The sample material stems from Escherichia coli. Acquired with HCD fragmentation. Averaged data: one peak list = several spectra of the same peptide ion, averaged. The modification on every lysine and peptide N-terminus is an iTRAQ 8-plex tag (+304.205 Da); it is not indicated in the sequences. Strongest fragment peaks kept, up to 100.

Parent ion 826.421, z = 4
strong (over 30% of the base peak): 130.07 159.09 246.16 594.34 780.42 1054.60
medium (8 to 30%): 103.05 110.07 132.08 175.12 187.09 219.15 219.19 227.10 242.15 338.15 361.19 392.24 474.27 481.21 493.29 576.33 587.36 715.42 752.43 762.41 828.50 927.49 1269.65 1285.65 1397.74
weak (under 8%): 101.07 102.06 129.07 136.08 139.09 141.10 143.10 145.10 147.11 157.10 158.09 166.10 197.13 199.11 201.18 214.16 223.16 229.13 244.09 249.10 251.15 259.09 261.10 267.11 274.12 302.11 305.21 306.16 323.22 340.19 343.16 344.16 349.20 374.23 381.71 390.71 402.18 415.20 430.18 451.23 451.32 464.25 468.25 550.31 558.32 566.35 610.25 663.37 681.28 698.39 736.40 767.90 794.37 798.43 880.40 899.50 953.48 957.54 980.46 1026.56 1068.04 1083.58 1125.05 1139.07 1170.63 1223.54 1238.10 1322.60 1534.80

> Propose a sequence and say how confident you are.
STTWFVGADWLAEHIDDPEIQIIDAR
Estimated confidence: very strong, 99%
Not ruled out: none in contention

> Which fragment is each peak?
101.07 -> Imm-Q | 102.06 -> Imm-E | 110.07 -> Imm-H | 129.07 -> int GA | 157.10 -> int VG | 158.09 -> y1-NH3 | 159.09 -> Imm-W | 175.12 -> y1 | 199.11 -> int PE-CO | 214.16 -> int IQ-CO | 223.16 -> int HI-CO | 227.10 -> int PE | 229.13 -> y2-NH3 | 242.15 -> int IQ | 244.09 -> int GAD | 246.16 -> y2 | 249.10 -> int EH-H2O | 251.15 -> int HI | 267.11 -> int EH | 274.12 -> int DW-CO | 302.11 -> int DW | 305.21 -> tag ion | 338.15 -> int AEH | 340.19 -> int PEI | 343.16 -> int VGAD | 344.16 -> y3-NH3 | 349.20 -> y6-H2O(2+) | 361.19 -> y3 | 392.24 -> b1 | 415.20 -> int DWL | 430.18 -> int GADW | 451.23 -> int LAEH | 468.25 -> int PEIQ | 474.27 -> y4 | 481.21 -> int HIDD | 493.29 -> b2 | 566.35 -> a3 | 576.33 -> b3-H2O | 587.36 -> y5 | 594.34 -> b3 | 698.39 -> y6-NH3 | 715.42 -> y6 | 752.43 -> a4 | 762.41 -> b4-H2O | 767.90 -> y13(2+) | 780.42 -> b4 | 828.50 -> y7 | 899.50 -> a5 | 927.49 -> b5 | 953.48 -> b14(2+) | 957.54 -> y8 | 1026.56 -> b6 | 1054.60 -> y9 | 1083.58 -> b7 | 1125.05 -> b17(2+) | 1139.07 -> y20(2+) | 1238.10 -> b19(2+) | 1269.65 -> b9 | 1397.74 -> y12 | 1534.80 -> y13

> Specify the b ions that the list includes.
b1, b2, b3, b4, b5, b6, b7, b9, b14, b17 and b19.

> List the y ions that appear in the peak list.
y1, y2, y3, y4, y5, y6, y7, y8, y9, y12, y13 and y20.

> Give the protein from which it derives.
3-mercaptopyruvate sulfurtransferase (sseA, P31142), residues 2 to 27.